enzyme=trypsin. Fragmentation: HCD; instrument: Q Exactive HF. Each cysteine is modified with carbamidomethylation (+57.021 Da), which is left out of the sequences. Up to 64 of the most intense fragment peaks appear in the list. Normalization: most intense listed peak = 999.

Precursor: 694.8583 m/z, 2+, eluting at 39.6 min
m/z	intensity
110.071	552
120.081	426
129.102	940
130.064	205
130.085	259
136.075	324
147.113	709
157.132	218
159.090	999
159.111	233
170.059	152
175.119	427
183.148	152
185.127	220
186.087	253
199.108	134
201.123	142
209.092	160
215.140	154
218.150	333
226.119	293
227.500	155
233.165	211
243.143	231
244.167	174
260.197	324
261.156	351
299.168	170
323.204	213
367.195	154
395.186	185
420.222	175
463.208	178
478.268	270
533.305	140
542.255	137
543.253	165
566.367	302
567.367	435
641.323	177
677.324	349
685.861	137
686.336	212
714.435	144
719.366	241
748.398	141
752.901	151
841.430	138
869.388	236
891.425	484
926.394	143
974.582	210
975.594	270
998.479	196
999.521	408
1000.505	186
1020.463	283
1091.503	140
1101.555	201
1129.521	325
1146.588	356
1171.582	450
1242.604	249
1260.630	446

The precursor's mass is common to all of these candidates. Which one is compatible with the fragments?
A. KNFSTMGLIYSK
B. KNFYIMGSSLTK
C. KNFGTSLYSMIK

KNFGTSLYSMIK, listed as C. Count of matched b and y ions: 6 for A, 6 for B and 12 for C.

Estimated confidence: 90%
Marked peaks: y1 at 147.113; y2 at 260.197; y4 at 478.268; y5 at 641.323; y9 at 999.521; y10 at 1146.588; y11 at 1260.630; b2 at 243.143; b7 at 748.398; b9 at 998.479; b10 at 1129.521; b11 at 1242.604; y1-H2O at 129.102; y1-NH3 at 130.085; b2-NH3 at 226.119; precursor-H2O^2 at 685.861; imm(F) at 120.081; imm(Y) at 136.075